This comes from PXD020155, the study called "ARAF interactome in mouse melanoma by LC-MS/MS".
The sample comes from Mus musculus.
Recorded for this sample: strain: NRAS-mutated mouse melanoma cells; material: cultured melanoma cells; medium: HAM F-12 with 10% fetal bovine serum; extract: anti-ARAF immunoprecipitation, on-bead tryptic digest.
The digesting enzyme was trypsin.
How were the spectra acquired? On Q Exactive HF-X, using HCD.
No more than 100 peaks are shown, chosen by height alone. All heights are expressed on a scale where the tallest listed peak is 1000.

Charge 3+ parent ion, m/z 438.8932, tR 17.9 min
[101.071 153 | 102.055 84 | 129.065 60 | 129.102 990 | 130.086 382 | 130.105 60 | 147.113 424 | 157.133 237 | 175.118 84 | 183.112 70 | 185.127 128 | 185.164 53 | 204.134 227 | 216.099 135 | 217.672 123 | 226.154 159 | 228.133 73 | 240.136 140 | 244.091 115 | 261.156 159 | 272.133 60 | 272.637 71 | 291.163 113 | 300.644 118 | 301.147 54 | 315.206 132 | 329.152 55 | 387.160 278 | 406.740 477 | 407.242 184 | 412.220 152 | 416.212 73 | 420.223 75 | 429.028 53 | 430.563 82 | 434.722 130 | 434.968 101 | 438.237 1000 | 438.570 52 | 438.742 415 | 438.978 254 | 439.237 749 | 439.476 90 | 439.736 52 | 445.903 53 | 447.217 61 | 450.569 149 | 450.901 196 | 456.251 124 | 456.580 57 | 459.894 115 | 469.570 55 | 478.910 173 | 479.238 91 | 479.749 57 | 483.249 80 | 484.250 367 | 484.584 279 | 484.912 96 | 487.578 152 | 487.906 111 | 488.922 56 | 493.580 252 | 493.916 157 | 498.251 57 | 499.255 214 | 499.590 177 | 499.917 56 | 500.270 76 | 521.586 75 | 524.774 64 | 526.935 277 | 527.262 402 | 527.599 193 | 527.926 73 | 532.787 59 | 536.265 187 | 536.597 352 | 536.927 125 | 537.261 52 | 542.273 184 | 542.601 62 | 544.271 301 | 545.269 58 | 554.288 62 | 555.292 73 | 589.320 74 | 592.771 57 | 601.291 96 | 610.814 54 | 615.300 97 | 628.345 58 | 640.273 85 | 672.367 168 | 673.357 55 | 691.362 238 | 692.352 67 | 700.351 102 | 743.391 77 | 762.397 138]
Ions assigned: 147.113 y1, 261.156 y2, 447.217 y4, 672.367 y6, 743.391 y7, 479.749 y9^2, 544.271 y10^2, 601.291 y11^2, 228.133 b2, 434.722 b8^2, 129.102 y1-H2O, 130.086 y1-NH3, 592.771 y11-NH3^2, 101.071 Imm-Q, 102.055 Imm-E, 130.105 y1-H2O iso1
First choice: LNESQAPKADNK (prob. 0.99)
Precursor mass error: +0.2 ppm | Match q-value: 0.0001 | Taxon: Staphylococcus aureus | Measured neutral mass: 1313.658 Da | Order not fixed by the main ion series: S4-Q5, P7-K8, A9-D10